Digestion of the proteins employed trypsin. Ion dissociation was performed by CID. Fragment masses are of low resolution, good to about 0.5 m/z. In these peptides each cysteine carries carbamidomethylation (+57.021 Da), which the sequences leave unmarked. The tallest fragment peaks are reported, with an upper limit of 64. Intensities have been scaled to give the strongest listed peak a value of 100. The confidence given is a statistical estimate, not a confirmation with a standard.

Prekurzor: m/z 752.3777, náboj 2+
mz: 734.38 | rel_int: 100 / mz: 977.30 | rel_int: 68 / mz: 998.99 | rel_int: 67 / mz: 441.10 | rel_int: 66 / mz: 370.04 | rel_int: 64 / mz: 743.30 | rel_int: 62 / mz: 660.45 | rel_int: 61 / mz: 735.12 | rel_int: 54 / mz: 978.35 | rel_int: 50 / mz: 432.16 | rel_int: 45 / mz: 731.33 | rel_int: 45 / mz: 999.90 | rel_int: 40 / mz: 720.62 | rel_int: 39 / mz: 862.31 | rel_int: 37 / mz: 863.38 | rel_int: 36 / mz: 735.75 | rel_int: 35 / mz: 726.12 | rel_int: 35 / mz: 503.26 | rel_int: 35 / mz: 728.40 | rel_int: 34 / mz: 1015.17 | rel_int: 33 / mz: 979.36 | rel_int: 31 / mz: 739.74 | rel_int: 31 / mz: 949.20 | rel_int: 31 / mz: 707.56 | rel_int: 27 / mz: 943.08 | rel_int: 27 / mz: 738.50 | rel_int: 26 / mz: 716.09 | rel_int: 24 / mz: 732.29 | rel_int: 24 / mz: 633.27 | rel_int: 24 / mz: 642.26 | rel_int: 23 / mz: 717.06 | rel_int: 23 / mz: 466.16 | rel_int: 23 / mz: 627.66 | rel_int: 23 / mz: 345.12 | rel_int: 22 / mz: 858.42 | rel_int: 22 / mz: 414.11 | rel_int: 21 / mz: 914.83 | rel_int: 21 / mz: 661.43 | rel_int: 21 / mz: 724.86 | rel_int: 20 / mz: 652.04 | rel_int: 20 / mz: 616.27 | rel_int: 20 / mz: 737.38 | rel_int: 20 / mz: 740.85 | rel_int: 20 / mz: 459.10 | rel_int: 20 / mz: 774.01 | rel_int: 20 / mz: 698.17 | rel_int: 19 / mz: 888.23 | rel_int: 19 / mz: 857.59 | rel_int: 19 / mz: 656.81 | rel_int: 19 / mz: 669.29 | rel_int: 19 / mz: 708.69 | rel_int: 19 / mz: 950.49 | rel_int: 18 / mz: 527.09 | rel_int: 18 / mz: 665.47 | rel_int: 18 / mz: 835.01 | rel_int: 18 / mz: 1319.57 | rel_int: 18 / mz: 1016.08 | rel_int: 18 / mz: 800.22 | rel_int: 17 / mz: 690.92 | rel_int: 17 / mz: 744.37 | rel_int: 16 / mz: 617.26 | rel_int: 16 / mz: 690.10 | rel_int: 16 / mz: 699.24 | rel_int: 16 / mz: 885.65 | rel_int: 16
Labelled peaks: 977.30 [y9] | 743.30 [precursor-H2O²⁺] | 660.45 [y13²⁺] | 978.35 [y9+i] | 432.16 [y4] | 731.33 [y7] | 862.31 [y8] | 503.26 [y5] | 732.29 [y7+i] | 642.26 [b7] | 345.12 [y3] | 414.11 [b5] | 616.27 [y6] | 888.23 [b9] | 527.09 [b6] | 1319.57 [y13]
Suggested sequence: AIDGGLDMDLASGLR
Assignment confidence: 99%
Also possible: none
Modified residues: none | Calculated mass: 1502.7399 Da | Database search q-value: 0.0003 | Observed mass: 1502.741 Da | Residues the ladder does not order: A1-I2, D3-G5, G13-R15